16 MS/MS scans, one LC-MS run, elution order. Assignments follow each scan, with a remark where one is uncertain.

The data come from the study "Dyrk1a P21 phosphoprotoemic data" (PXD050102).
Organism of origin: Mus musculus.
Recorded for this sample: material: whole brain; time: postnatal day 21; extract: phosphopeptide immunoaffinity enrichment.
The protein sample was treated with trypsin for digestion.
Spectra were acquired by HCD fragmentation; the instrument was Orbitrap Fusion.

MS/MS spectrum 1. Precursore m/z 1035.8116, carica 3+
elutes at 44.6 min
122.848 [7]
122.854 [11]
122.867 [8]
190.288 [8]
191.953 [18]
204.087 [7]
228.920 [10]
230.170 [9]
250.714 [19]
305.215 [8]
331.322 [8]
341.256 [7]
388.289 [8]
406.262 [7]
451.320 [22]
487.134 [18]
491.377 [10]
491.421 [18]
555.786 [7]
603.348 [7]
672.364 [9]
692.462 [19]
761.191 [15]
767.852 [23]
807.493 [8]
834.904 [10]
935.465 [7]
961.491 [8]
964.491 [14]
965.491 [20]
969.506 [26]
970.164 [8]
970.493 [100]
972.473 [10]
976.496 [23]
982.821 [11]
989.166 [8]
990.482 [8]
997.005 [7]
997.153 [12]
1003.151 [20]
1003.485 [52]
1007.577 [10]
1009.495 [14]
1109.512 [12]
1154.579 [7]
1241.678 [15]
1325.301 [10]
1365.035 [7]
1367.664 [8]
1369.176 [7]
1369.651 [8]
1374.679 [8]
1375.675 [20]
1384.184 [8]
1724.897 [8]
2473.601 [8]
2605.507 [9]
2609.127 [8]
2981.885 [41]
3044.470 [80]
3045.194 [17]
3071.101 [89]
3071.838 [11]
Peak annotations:
mz,ion
305.215,tag ion
406.262,b1
451.320,y1
603.348,b3-98
692.462,y3
807.493,y4
969.506,y14^2
1003.151,p-98^3
1003.485,p-98^3 13C
1007.577,y6
1241.678,y8
1724.897,y12
Putative peptide: (+304.21)-TQS(+79.97)S(+79.97)GQDGRPQEEPHAEDLQK(+304.21) (confidence 0.85)
Backbone bonds with an ion: 8 of 20

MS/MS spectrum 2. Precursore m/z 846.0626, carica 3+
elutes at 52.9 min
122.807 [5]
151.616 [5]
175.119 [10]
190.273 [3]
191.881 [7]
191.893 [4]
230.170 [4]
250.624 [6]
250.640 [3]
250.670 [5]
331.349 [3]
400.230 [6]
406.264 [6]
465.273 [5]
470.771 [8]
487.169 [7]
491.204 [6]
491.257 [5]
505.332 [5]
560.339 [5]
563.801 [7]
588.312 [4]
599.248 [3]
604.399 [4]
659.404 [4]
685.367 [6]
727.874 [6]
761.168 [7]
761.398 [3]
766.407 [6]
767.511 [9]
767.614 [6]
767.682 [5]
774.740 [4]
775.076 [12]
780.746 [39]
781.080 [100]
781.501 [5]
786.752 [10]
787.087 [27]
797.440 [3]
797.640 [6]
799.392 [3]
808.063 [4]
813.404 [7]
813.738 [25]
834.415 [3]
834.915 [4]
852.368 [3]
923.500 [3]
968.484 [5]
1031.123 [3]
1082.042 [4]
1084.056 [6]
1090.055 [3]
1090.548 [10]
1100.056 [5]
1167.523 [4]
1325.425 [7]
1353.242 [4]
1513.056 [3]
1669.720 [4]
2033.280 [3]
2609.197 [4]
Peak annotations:
mz,ion
175.119,y1
400.230,y3
406.264,b1
470.771,y8^2
505.332,b2
563.801,y10^2
588.312,y5
604.399,b3
685.367,y6
727.874,y14^2
813.404,p-98^3
834.415,y17-98^2
834.915,y17-98^2 13C
923.500,y8-17
Putative peptide: (+304.21)-TVVS(+79.97)SGS(+79.97)AAGEGEVRPSTPQR (confidence 0.55); (+304.21)-TVVS(+79.97)S(+79.97)GSAAGEGEVRPSTPQR (confidence 0.40)
The peaks do not settle the modification site.

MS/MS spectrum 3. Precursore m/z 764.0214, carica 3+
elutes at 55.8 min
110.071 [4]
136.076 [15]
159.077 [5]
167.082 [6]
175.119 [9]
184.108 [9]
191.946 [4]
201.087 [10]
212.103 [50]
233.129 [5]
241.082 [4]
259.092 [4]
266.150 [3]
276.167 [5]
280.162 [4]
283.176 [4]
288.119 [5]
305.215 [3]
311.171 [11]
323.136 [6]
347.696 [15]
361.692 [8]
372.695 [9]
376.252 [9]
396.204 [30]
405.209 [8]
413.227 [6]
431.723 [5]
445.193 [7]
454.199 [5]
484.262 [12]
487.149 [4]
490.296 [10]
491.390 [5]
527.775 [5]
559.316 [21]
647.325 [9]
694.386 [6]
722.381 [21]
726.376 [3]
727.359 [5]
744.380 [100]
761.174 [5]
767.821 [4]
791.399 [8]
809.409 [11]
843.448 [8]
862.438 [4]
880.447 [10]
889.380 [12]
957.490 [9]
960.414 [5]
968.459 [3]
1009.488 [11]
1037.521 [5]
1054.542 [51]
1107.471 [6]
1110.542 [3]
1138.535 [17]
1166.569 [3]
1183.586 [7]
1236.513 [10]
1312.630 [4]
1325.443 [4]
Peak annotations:
mz,ion
110.071,H immonium
136.076,Y immonium
159.077,internal SA
175.119,y1
184.108,internal PN-28
201.087,internal AE
212.103,internal PN
241.082,internal EE-18
259.092,internal EE
276.167,y2
288.119,internal SAE
305.215,tag ion
311.171,internal PNV
372.695,y6^2
376.252,b1
396.204,y3-17
413.227,y3
484.262,y4
490.296,b2
527.775,y9^2
559.316,b3-98
647.325,y5
722.381,b4-98
726.376,y6-18
727.359,y6-17
744.380,y6
809.409,b5-98
843.448,y7
880.447,b6-98
889.380,b5-18
957.490,y8
960.414,b6-18
1009.488,b7-98
1037.521,y9-17
1054.542,y9
1107.471,b7
1138.535,b8-98
1166.569,y10-17
1183.586,y10
1236.513,b8
1312.630,y11
Putative peptide: (+304.21)-ANS(+79.97)YSAEEPNVPYAHTR (confidence 0.99)
Backbone bonds with an ion: 13 of 16

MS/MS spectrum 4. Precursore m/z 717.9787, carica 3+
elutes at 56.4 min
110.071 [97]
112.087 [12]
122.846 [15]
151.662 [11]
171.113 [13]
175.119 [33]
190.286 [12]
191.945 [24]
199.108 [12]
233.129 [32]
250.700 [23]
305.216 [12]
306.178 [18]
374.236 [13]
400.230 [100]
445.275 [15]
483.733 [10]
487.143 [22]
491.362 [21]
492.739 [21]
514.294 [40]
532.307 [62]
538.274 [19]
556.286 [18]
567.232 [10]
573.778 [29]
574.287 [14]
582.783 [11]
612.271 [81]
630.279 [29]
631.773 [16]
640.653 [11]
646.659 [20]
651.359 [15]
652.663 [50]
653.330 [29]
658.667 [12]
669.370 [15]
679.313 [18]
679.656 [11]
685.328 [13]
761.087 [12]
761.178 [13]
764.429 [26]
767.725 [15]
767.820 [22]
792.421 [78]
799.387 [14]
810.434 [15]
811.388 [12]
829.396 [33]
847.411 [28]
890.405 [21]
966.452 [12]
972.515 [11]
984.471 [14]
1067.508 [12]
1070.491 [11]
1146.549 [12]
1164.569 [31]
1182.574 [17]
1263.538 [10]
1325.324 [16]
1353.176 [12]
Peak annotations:
mz,ion
110.071,H immonium
112.087,R-17 immonium
171.113,internal PT-28
175.119,y1
199.108,internal PT
305.216,tag ion
400.230,y3
445.275,b2-98
483.733,y8-98^2
532.307,b3-98
556.286,y5-98
567.232,y4
582.783,y10-98^2
612.271,b3-18
630.279,b3
631.773,y10^2
669.370,y6-98
685.328,p-98^3
792.421,b5-98
829.396,y7-98
890.405,b5
966.452,y8-98
1067.508,y9-98
1070.491,b7-18
1164.569,y10-98
Putative peptide: (+304.21)-S(+79.97)ASPYPTHC(+57.02)LSS(+79.97)PQR (confidence 0.90)
Backbone bonds with an ion: 5 of 14

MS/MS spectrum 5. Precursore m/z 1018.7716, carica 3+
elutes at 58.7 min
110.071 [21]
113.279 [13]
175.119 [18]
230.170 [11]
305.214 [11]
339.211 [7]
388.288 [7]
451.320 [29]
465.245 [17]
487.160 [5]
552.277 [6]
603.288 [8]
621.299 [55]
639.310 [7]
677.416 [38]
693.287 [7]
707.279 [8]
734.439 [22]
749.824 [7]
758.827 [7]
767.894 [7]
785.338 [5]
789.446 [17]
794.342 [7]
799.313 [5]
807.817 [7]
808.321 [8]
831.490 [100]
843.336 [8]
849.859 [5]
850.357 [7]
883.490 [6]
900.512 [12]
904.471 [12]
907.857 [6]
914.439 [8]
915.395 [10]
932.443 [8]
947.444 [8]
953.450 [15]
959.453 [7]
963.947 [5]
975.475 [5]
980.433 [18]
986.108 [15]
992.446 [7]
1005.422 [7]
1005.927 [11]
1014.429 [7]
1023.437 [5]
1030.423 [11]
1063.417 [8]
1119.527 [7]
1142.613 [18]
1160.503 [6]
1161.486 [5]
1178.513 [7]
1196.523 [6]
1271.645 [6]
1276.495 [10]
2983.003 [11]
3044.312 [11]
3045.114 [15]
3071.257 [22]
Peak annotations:
mz,ion
110.071,H immonium
305.214,tag ion
339.211,y3^2
451.320,y1
465.245,b1
552.277,b2
621.299,b3-98
677.416,y3
707.279,b9^2
734.439,y4
758.827,b11-98^2
794.342,b12-98^2
807.817,b11^2
808.321,b11^2 13C
831.490,y5
843.336,b12^2
900.512,y6-98
907.857,b13^2
915.395,b5
932.443,b6-98
963.947,y16-98^2
986.108,p-98^3
1030.423,b6
1063.417,b17-98^2
1119.527,y19-98^2
1142.613,y9-98
1178.513,b8-98
1276.495,b8
Putative peptide: (+304.21)-C(+57.02)SS(+79.97)PVDMDHSNAEGGQS(+79.97)PGPEK(+304.21) (confidence 0.99)
Backbone bonds with an ion: 13 of 21

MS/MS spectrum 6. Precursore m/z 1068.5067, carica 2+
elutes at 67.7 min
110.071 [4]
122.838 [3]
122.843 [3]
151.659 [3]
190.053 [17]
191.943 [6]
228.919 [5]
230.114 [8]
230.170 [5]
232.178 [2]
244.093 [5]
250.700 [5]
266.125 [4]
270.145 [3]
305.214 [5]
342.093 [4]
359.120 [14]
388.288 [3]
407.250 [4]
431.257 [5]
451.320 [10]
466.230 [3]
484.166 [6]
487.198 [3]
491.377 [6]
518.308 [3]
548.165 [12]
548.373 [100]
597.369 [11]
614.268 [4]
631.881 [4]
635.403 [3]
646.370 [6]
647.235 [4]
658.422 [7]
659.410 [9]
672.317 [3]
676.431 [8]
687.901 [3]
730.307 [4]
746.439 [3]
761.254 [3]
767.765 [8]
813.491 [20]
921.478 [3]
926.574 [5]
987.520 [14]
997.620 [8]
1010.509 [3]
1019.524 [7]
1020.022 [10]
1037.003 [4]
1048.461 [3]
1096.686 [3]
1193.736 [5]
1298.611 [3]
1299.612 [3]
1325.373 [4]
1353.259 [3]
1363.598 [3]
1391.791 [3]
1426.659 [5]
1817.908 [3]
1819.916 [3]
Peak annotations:
mz,ion
110.071,H immonium
190.053,b1
244.093,internal DQ
266.125,internal HQ
305.214,tag ion
359.120,internal DQD
451.320,y1
484.166,b4-64
518.308,internal PVAIH
548.165,b4
548.373,y2
597.369,y8^2
631.881,y9-98^2
646.370,internal PVAIHQ
647.235,b5
658.422,y3-18
659.410,y3-17
676.431,y3
813.491,y4
926.574,y5
997.620,y6
1019.524,p-98^2
1020.022,p-98^2 13C
1096.686,y7
1193.736,y8
1391.791,y10-98
Putative peptide: (+42.01)-M(+15.99)DQDVES(+79.97)PVAIHQPK(+304.21) (confidence 0.99)
Backbone bonds with an ion: 11 of 14

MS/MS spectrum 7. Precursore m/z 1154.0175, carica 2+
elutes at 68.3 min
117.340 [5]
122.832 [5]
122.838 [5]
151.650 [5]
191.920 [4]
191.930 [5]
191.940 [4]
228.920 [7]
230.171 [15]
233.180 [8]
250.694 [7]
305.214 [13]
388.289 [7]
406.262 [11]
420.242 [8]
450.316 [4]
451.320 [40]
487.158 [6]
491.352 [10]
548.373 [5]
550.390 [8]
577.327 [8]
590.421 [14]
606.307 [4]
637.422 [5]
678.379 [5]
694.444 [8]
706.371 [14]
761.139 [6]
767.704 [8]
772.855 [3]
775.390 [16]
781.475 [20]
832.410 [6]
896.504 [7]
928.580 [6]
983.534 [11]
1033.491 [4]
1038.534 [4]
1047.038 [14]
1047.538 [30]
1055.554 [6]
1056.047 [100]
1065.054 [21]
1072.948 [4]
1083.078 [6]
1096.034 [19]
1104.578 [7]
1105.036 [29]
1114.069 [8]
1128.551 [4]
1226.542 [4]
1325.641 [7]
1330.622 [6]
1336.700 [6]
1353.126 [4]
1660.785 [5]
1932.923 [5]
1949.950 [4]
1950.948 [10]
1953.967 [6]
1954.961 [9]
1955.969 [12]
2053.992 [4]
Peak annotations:
mz,ion
305.214,tag ion
406.262,b1
451.320,y1
550.390,y2
577.327,b3
637.422,y3
678.379,a4
694.444,y4
706.371,b4
775.390,b5-98
781.475,y5
832.410,b6-98
896.504,y6
983.534,y7
1105.036,p-98^2
1226.542,b9-98
1336.700,y11-98
Putative peptide: (+304.21)-TGNES(+79.97)GS(+79.97)NLSDSGSVK(+304.21) (confidence 0.98)
Backbone bonds with an ion: 10 of 15

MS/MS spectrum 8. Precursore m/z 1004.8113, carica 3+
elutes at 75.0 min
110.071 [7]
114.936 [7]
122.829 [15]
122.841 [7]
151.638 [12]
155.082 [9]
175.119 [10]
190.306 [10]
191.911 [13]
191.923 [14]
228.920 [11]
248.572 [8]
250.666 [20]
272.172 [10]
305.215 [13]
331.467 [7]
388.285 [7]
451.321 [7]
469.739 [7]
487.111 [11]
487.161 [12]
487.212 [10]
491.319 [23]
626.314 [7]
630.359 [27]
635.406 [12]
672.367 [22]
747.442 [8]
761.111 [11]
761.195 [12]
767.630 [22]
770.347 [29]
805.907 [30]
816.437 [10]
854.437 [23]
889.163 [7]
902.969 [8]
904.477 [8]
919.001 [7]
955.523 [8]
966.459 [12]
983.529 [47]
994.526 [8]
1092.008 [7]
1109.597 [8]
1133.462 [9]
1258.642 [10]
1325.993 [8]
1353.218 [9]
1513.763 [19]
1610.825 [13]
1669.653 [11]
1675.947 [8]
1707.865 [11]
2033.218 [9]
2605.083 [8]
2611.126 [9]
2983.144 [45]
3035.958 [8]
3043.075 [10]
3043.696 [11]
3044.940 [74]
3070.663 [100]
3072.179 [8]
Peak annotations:
mz,ion
175.119,y1
305.215,tag ion
630.359,y6
770.347,b5-98
805.907,y17^2
854.437,y18^2
902.969,y19^2
966.459,b7-98
983.529,y10
1133.462,b8-18
1258.642,y13
1513.763,y16
1610.825,y17
1707.865,y18
Putative peptide: (+304.21)-S(+79.97)SGAT(+79.97)PVSGPPPPSASSTPAGQPTAVSR (confidence 0.50); (+304.21)-SS(+79.97)GAT(+79.97)PVSGPPPPSASSTPAGQPTAVSR (confidence 0.35); (+304.21)-S(+79.97)S(+79.97)GATPVSGPPPPSASSTPAGQPTAVSR (confidence 0.05)
The peaks do not settle the modification site.

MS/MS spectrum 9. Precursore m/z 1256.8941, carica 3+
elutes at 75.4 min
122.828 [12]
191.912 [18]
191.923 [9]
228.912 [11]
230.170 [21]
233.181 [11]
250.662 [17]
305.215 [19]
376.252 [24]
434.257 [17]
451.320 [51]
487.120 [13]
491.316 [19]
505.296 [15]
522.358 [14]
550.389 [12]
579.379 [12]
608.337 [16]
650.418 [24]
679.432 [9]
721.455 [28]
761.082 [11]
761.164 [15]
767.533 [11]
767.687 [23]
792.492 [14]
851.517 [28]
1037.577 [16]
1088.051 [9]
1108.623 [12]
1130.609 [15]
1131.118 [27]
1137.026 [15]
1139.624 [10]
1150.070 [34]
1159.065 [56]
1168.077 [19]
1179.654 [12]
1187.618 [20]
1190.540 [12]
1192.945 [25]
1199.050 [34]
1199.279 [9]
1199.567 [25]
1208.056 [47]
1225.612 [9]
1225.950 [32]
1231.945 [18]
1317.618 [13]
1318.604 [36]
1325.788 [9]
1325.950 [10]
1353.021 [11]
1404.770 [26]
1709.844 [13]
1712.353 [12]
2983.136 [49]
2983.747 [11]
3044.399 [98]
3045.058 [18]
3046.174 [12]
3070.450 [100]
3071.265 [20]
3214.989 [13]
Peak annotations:
mz,ion
305.215,tag ion
376.252,b1
451.320,y1
579.379,y2
608.337,b3-98
650.418,y3
721.455,y4
792.492,y5
Putative peptide: (+304.21)-AYS(+79.97)PESSSDSGNETNSSEM(+15.99)TEGSELAAAQK(+304.21) (confidence 0.70); (+304.21)-AYSPES(+79.97)SSDSGNETNSSEM(+15.99)TEGSELAAAQK(+304.21) (confidence 0.05)
The peaks do not settle the modification site.

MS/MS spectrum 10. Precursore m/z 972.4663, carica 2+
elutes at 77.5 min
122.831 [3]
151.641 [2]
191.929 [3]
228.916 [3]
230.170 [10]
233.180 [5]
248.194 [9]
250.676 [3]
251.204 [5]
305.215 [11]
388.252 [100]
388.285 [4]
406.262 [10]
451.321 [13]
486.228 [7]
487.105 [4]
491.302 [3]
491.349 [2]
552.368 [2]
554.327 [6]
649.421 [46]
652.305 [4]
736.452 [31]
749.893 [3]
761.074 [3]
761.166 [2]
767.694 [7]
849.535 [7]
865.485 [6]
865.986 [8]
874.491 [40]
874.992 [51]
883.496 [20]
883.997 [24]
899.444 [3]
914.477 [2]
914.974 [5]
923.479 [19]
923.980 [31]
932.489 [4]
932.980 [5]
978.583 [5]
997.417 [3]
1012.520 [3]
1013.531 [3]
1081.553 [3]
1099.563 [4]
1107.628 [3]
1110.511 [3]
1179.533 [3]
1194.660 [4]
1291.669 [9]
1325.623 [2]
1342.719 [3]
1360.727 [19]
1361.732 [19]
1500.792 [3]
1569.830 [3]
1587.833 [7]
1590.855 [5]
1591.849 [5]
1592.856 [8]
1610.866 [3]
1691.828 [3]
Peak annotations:
mz,ion
305.215,tag ion
451.321,y1
486.228,b1
552.368,y2
649.421,y3
652.305,b3-98
736.452,y4
849.535,y5
923.479,p-98^2
923.980,p-98^2 13C
978.583,y6
997.417,b6-98
1107.628,y7
1110.511,b7-98
1194.660,y8
1360.727,y10-98
1361.732,y10-98 13C
Putative peptide: (+304.21)-T(+79.97)PS(+79.97)SEEISPTK(+304.21) (confidence 0.98)
Backbone bonds with an ion: 9 of 10

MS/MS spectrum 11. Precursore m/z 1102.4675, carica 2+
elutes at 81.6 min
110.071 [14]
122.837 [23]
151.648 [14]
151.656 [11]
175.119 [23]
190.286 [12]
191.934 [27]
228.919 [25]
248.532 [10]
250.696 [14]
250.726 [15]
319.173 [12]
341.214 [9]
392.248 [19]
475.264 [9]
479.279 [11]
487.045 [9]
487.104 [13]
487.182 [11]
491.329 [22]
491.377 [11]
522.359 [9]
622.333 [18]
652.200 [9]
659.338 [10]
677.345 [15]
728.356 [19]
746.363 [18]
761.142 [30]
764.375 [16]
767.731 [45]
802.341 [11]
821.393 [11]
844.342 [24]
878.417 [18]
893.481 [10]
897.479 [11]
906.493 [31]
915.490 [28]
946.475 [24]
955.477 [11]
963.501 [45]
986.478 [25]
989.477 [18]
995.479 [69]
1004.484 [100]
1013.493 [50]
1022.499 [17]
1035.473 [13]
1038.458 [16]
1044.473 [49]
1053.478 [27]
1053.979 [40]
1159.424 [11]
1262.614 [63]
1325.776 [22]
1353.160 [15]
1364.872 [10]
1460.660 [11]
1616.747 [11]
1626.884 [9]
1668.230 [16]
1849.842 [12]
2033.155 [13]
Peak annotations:
mz,ion
175.119,y1
392.248,b1
475.264,y4
479.279,b2
622.333,y5
677.345,b4-98
844.342,b5-98
946.475,y8-17
963.501,y8
1053.478,p-98^2
1053.979,p-98^2 13C
1262.614,y11
Putative peptide: (+304.21)-SSS(+79.97)ES(+79.97)PSDNQVFQATR (confidence 0.95)
Backbone bonds with an ion: 7 of 15

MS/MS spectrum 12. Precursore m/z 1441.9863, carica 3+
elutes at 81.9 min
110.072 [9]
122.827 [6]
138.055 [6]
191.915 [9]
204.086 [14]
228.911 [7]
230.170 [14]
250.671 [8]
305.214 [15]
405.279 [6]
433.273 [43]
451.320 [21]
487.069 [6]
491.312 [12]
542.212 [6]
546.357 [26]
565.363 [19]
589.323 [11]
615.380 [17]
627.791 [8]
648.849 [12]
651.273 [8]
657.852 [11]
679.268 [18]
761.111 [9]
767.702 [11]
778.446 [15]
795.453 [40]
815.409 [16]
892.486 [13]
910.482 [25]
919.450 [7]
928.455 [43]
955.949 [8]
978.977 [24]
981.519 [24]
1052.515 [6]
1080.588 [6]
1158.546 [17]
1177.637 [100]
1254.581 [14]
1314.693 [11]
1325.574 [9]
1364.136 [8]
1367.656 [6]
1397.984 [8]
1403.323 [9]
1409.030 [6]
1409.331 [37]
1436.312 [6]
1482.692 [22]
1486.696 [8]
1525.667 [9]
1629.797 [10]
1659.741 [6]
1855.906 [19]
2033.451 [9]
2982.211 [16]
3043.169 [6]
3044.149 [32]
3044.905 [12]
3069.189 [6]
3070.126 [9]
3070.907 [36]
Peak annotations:
mz,ion
110.072,H immonium
305.214,tag ion
405.279,a1
433.273,b1
451.320,y1
542.212,internal PEGEE
546.357,b2
565.363,y2
589.323,y8^2
615.380,b3-98
648.849,y9-18^2
657.852,y9^2
679.268,internal PEGEEH
778.446,b4-98
795.453,y4
815.409,y12^2
892.486,b5-98
910.482,y5
919.450,y14-18^2
928.455,y14^2
978.977,y15^2
981.519,y6
1052.515,b6-98
1080.588,y7
1158.546,y18^2
1177.637,y8
1254.581,b8-98
1314.693,y9
1364.136,y22-17^2
1367.656,b9-98
1409.331,p-98^3
1436.312,p-17^3
1482.692,b10-98
1486.696,y24^2
1629.797,y12
1855.906,y14
Putative peptide: (+304.21)-QIS(+79.97)YNC(+57.02)SDLDQSNVTEETPEGEEHPVADTENK(+304.21) (confidence 0.99)
Backbone bonds with an ion: 15 of 31

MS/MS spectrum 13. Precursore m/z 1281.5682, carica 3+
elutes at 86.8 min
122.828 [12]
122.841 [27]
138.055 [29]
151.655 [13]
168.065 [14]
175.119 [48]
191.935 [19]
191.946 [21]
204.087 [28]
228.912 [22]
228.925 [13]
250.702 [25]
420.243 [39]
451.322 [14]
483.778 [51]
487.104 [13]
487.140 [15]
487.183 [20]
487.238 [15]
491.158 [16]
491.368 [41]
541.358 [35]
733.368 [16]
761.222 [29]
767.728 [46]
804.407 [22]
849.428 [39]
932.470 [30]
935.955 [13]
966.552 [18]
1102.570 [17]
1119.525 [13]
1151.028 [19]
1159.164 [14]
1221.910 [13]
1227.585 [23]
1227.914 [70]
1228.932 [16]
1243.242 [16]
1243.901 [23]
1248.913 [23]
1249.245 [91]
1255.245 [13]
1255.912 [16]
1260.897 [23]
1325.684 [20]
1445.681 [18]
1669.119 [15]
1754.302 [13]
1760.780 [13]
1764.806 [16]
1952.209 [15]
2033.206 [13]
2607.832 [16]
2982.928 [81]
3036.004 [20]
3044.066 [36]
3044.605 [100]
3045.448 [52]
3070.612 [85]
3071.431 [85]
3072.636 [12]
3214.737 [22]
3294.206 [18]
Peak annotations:
mz,ion
175.119,y1
420.243,b1
483.778,y9-98^2
541.358,y4
733.368,b4
804.407,b5
849.428,y17-98^2
932.470,b7
966.552,y9-98
1102.570,b9
1248.913,p-98^3
1249.245,p-98^3 13C
1445.681,b13
Putative peptide: (+304.21)-DSPEAGAGLGNGDM(+15.99)GPEGDLGATGGC(+57.02)DGELGS(+79.97)PLRR (confidence 0.90)
Backbone bonds with an ion: 8 of 35

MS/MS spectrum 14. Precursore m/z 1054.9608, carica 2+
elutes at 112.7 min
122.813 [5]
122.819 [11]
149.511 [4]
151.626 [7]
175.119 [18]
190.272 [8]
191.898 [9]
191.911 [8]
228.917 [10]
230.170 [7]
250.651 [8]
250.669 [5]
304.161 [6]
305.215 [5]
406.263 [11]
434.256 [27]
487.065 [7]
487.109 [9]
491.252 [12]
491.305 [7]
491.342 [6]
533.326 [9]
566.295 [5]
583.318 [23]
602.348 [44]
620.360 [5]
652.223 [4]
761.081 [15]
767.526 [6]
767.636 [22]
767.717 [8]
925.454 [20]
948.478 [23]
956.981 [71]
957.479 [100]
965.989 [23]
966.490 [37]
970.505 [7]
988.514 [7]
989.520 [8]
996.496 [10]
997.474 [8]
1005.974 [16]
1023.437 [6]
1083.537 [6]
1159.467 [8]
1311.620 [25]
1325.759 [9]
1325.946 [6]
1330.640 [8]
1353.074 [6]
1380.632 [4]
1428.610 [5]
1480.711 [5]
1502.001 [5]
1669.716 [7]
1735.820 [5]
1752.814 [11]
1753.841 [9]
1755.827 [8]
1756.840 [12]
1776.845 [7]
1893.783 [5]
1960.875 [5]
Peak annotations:
mz,ion
175.119,y1
304.161,y2
305.215,tag ion
406.263,a1
434.256,b1
533.326,b2
583.318,y5-98
602.348,b3-98
925.454,y8-98
988.514,b7-98
989.520,b7-98 13C
996.496,y9-98
1005.974,p-98^2
1023.437,y8
1311.620,y12-98
1330.640,b10-98
1428.610,b10
Putative peptide: (+304.21)-EVS(+79.97)PMSAPNMPS(+79.97)IER (confidence 0.98)
Backbone bonds with an ion: 6 of 14

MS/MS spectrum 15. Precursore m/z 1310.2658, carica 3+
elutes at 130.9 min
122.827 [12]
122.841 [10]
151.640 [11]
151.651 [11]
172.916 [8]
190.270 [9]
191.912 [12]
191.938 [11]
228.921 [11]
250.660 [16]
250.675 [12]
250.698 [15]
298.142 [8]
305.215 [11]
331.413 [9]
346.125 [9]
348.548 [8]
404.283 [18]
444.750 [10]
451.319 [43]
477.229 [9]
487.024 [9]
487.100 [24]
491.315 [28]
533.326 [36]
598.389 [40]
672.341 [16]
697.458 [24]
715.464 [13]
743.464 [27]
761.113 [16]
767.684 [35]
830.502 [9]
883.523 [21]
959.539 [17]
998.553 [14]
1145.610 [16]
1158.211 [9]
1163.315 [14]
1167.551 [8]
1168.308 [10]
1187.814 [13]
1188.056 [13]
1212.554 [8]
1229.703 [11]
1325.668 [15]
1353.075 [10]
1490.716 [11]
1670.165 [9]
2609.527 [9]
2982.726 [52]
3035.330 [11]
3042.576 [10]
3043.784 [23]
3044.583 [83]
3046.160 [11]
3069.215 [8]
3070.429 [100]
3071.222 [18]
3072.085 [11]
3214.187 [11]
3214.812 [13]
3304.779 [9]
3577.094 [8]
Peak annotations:
mz,ion
305.215,tag ion
346.125,internal ESE
404.283,b1
451.319,y1
533.326,b2
598.389,y2
697.458,y3
715.464,a4
743.464,b4
830.502,b5
883.523,y5
959.539,b6
998.553,y6
1145.610,b8
1490.716,b11
Putative peptide: (+304.21)-VEPISEGESEEVEVTDIS(+79.97)DEDEEDGEVFK(+304.21) (confidence 0.50); (+304.21)-VEPISEGESEEVEVT(+79.97)DISDEDEEDGEVFK(+304.21) (confidence 0.25); (+304.21)-VEPISEGES(+79.97)EEVEVTDISDEDEEDGEVFK(+304.21) (confidence 0.15)
The peaks do not settle the modification site.

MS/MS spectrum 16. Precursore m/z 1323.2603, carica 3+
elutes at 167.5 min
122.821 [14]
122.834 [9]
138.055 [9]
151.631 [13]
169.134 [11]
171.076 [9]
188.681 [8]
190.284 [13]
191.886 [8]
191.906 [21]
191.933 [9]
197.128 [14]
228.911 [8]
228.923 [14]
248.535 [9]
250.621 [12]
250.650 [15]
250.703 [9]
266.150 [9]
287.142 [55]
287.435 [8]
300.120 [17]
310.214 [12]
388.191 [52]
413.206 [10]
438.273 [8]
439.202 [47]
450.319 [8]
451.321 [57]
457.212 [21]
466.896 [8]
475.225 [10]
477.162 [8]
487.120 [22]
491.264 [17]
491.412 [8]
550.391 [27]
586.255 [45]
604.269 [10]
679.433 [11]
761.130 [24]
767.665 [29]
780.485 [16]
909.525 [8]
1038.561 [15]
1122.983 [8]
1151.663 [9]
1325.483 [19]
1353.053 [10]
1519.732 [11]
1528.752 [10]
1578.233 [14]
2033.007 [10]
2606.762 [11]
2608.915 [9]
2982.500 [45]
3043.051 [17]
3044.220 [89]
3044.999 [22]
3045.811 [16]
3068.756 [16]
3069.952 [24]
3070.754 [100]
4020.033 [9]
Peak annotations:
mz,ion
287.142,b2
310.214,internal LPV
388.191,b3
438.273,internal PVLQ
451.321,y1
457.212,b4-18
475.225,b4
550.391,y2
586.255,b5-18
604.269,b5
679.433,y3
780.485,y4
909.525,y5
1038.561,y6
1151.663,y7
Putative peptide: (+42.01)-MITSELPVLQDSTNETTAHS(+79.97)DAGS(+79.97)ELEETEVK(+304.21) (confidence 0.20); (+42.01)-MITSELPVLQDS(+79.97)TNETTAHSDAGS(+79.97)ELEETEVK(+304.21) (confidence 0.10); (+42.01)-MITSELPVLQDS(+79.97)TNETTAHS(+79.97)DAGSELEETEVK(+304.21) (confidence 0.05); (+42.01)-MITSELPVLQDSTNETT(+79.97)AHSDAGS(+79.97)ELEETEVK(+304.21) (confidence 0.05)
The peaks do not settle the modification site.